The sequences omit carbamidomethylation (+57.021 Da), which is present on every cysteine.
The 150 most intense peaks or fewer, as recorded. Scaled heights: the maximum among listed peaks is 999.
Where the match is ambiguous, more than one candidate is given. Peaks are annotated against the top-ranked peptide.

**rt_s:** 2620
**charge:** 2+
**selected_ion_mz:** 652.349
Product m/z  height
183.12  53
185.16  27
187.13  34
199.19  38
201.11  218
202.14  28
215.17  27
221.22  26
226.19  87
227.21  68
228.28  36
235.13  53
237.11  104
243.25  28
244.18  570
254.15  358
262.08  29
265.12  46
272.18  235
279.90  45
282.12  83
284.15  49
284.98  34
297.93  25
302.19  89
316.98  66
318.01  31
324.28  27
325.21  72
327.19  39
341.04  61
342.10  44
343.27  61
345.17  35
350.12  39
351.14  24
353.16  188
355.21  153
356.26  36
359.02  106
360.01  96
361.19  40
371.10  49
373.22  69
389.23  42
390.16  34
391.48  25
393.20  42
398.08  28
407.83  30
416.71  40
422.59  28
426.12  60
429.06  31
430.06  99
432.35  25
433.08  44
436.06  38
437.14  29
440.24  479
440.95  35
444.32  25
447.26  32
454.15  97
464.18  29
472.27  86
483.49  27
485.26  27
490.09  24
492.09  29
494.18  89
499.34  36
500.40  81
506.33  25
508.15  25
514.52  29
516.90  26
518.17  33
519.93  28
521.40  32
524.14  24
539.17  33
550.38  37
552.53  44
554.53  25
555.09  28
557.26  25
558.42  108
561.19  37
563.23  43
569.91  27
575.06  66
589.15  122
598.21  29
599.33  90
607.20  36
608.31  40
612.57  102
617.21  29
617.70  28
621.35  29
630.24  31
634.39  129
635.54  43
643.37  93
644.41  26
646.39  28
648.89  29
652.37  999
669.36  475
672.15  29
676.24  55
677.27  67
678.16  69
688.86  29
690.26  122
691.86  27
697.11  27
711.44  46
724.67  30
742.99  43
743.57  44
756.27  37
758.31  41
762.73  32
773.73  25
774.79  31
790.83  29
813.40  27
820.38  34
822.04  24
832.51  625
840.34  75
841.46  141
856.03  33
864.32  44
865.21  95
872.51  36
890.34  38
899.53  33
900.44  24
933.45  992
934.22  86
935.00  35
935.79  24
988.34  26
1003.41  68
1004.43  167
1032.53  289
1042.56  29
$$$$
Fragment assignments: 440.24 y4+; 669.36 y7+; 832.51 y8+; 933.45 y9+; 1032.53 y10+; 272.18 b3+; 472.27 b5+; 864.32 b9+; 226.19 y2-H2O+; 558.42 y11-H2O++; 254.15 b3-H2O+; 353.16 b4-H2O+; 1042.56 b11-H2O+; 444.32 a5+; 244.18 y2+ or a3+; 643.37 prec-H2O++
Proposed peptides:
  AVTVTYGGDPVPK: 99%
PTMs: none
Molecular formula: C59H94N14O19
Bonds covered: 5 of 12
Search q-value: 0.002
Peptide ends: one end was not made by the enzyme
Residues the ladder does not order: A1-T3, G7-D9, P10-K13

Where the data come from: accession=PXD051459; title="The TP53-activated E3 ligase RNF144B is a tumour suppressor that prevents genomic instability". Source species: Mus musculus. Experimental condition: material: oncogene-expressing (E1A, HRas G12V) mouse embryonic fibroblasts; genotype: Rnf144b knockdown (shRNA); medium: DMEM with 10% FBS. Enzyme: trypsin. Instrument: Orbitrap Eclipse (fragmentation by HCD). Low-resolution MS/MS; allow 0.5 m/z on fragment masses.